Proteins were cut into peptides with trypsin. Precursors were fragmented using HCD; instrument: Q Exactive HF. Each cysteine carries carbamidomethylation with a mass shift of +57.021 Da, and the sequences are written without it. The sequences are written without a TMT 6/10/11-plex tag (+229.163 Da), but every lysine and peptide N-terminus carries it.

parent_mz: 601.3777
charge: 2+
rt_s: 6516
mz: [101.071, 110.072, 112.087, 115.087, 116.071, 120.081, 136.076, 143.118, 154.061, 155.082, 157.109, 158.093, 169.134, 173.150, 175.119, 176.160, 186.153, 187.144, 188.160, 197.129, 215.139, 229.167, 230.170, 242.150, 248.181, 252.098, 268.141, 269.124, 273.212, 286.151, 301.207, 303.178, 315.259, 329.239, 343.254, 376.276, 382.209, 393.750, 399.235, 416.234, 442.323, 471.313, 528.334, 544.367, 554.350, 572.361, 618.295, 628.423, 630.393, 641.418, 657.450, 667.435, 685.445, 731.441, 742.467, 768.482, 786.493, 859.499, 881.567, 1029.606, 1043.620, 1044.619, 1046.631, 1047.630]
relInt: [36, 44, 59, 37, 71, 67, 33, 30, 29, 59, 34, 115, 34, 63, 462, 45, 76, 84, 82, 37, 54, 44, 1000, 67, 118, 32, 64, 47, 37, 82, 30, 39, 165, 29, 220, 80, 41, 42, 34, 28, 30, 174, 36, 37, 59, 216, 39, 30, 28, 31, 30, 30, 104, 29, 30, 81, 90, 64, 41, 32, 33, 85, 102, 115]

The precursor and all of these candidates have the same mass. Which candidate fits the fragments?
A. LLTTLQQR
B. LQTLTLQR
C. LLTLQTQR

B, namely LQTLTLQR.

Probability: 99%
Marked peaks: 175.119 [y1], 303.178 [y2], 630.393 [y5], 731.441 [y6], 859.499 [y7], 343.254 [b1], 471.313 [b2], 572.361 [b3], 685.445 [b4], 786.493 [b5], 157.109 [y1-H2O], 158.093 [y1-NH3], 286.151 [y2-NH3], 399.235 [y3-NH3], 554.350 [b3-H2O], 667.435 [b4-H2O], 768.482 [b5-H2O], 881.567 [b6-H2O], 315.259 [a1], 544.367 [a3], 657.450 [a4], 101.071 [Imm-Q], 112.087 [Imm-R-NH3], 230.170 [cleaved tag]